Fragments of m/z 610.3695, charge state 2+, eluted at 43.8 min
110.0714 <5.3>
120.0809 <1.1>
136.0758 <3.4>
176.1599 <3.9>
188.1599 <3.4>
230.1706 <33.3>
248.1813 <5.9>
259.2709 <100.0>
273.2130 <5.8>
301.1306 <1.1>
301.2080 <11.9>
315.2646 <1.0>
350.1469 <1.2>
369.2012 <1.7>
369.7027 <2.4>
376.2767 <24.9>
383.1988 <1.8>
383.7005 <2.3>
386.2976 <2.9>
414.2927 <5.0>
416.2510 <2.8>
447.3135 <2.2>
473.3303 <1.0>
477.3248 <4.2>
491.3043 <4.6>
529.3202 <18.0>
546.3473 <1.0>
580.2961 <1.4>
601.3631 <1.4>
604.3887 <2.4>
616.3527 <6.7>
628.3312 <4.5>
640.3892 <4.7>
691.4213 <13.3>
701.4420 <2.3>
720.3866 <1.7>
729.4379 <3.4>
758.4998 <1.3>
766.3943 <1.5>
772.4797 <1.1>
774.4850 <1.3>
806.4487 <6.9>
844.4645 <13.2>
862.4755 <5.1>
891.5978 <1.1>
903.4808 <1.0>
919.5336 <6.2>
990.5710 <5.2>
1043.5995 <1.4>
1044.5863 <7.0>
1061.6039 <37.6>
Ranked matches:
1) (+229.16)-AIDSLDK(+229.16) [near certain]
Modifications: a TMT 6/10/11-plex tag on the N-terminus and a TMT 6/10/11-plex tag on K7; Elemental formula: C48[13C]8H96N10[15N]2O17; Error: +1.6 ppm; Share of listed intensity explained: 42%; Cleavages seen: 6 of 6; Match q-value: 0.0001; Source protein: Small, acid-soluble spore protein M (sspM, Q7WY65); Location: 18-24; Stretches of unproven order: none
Labelled peaks:
110.0714 <5.3> "?"
120.0809 <1.1> "?"
136.0758 <3.4> "?"
176.1599 <3.9> "?"
188.1599 <3.4> "?"
230.1706 <33.3> "cleaved tag"
248.1813 <5.9> "?"
259.2709 <100.0> "?"
273.2130 <5.8> "a1"
301.1306 <1.1> "?"
301.2080 <11.9> "b1"
315.2646 <1.0> "?"
350.1469 <1.2> "?"
369.2012 <1.7> "?"
369.7027 <2.4> "?"
376.2767 <24.9> "y1"
383.1988 <1.8> "?"
383.7005 <2.3> "?"
386.2976 <2.9> "a2"
414.2927 <5.0> "b2"
416.2510 <2.8> "?"
447.3135 <2.2> "?"
473.3303 <1.0> "?"
477.3248 <4.2> "?"
491.3043 <4.6> "y2"
529.3202 <18.0> "b3"
546.3473 <1.0> "?"
580.2961 <1.4> "?"
601.3631 <1.4> "prec-H2O 2+"
604.3887 <2.4> "y3"
616.3527 <6.7> "b4"
628.3312 <4.5> "?"
640.3892 <4.7> "?"
691.4213 <13.3> "y4"
701.4420 <2.3> "a5"
720.3866 <1.7> "?"
729.4379 <3.4> "b5"
758.4998 <1.3> "?"
766.3943 <1.5> "?"
772.4797 <1.1> "?"
774.4850 <1.3> "?"
806.4487 <6.9> "y5"
844.4645 <13.2> "b6"
862.4755 <5.1> "?"
891.5978 <1.1> "?"
903.4808 <1.0> "?"
919.5336 <6.2> "y6"
990.5710 <5.2> "?"
1043.5995 <1.4> "?"
1044.5863 <7.0> "?"
1061.6039 <37.6> "?"

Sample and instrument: The biological source of the sample is Bacillus subtilis PY79. Conditions of this sample: strain: PY79; material: mature spores; extract: high pH reversed-phase peptide fraction; fraction: 3. The peptides come from proteins digested with trypsin. Instrument for these spectra: Orbitrap Fusion.